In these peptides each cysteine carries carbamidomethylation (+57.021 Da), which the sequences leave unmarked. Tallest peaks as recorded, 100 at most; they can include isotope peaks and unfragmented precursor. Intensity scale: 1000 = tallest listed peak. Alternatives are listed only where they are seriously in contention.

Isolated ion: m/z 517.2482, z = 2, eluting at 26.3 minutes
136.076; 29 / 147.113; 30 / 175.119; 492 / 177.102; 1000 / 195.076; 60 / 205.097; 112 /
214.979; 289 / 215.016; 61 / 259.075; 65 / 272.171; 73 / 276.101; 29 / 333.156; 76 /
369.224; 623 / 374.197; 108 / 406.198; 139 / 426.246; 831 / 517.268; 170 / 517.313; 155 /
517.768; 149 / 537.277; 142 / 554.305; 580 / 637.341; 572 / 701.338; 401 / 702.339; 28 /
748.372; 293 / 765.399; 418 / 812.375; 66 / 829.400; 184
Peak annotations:
175.119 → y_1 +R
272.171 → y_2 +P
369.224 → y_3 +P
426.246 → y_4 +G
554.305 → y_5 +Q
701.338 → y_6 +M(+15.99)
829.400 → y_7 +Q
205.097 → b_2 +GF
333.156 → b_3 +Q
537.277 → y_5-NH3
637.341 → y_6-CH4SO
765.399 → y_7-CH4SO
812.375 → y_7-NH3
177.102 → a_2
276.101 → int. QM(+15.99)
702.339 → y_6 isotope
Interpretation: GFQM(+15.99)QGPPR
Match confidence: firm
Other contenders: n/a
Modified residues: oxidation on M4
Chemical formula: C44H68N14O13S
Precursor error: +0.7 ppm
Share of listed intensity explained: 78%
Bonds covered: 7 of 8
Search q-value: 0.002
Source protein: Matrix metalloproteinase-20 (MMP20, O60882)
Position in protein: 372-380
Taxon: Homo sapiens

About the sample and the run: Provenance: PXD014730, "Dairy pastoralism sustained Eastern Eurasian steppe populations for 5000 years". Sample from Homo sapiens. Conditions of this sample: material: dental calculus; extract: demineralized, SP3 protein extraction. Proteolysis: trypsin. Recorded on Q Exactive.